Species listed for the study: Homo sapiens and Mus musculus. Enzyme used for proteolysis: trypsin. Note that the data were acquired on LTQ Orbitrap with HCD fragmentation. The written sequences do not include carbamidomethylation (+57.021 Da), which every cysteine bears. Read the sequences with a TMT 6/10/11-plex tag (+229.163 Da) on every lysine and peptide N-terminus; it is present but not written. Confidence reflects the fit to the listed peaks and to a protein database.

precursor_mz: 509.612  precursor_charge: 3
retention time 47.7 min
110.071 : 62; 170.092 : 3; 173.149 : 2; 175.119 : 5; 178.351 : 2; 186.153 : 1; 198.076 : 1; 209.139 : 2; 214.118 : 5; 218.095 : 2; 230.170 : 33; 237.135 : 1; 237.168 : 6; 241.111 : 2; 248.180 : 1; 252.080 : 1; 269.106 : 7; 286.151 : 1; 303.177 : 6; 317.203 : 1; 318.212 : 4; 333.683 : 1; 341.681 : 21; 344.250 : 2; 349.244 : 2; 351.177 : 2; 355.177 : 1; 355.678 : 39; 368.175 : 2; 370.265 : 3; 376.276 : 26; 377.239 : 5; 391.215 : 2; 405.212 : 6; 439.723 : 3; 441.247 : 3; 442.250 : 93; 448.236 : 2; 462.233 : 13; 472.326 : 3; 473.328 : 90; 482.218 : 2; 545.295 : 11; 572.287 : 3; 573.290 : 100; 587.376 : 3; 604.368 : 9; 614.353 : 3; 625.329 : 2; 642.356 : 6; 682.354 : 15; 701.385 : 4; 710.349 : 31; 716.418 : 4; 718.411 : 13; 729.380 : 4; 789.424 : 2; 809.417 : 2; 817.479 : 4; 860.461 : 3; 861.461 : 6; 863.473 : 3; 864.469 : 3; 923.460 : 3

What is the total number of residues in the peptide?
Peptide length = 9 residues.

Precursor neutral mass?
The m/z less the proton mass (1.00728), all multiplied by 3, is 1525.814 Da.

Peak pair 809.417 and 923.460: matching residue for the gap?
Taking the difference yields 114.043, in agreement with asparagine (N), residue mass 114.043.

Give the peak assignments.
376.276 → y1 +K
473.328 → y2 +P
237.168 → y2++
604.368 → y3 +M
718.411 → y4 +N
817.479 → y5 +V
442.250 → b2 +PD
573.290 → b3 +M
710.349 → b4 +H
355.678 → b4++
809.417 → b5 +V
405.212 → b5++
923.460 → b6 +N
462.233 → b6++
701.385 → y4-NH3
545.295 → a3
682.354 → a4
209.139 → int(HV-CO)
214.118 → int(VN)
237.135 → int(HV)
241.111 → int(MH-CO)
269.106 → int(MH)
351.177 → int(HVN)
368.175 → int(MHV)
482.218 → int(MHVN)
110.071 → imm. H
230.170 → tag ion

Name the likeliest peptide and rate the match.
PDMHVNMPK
Probability: 0.99

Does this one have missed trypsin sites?
No site was missed.

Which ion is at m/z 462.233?
The peak at m/z 462.233 is b6++: the first 6 residues (PDMHVN), charge 2+.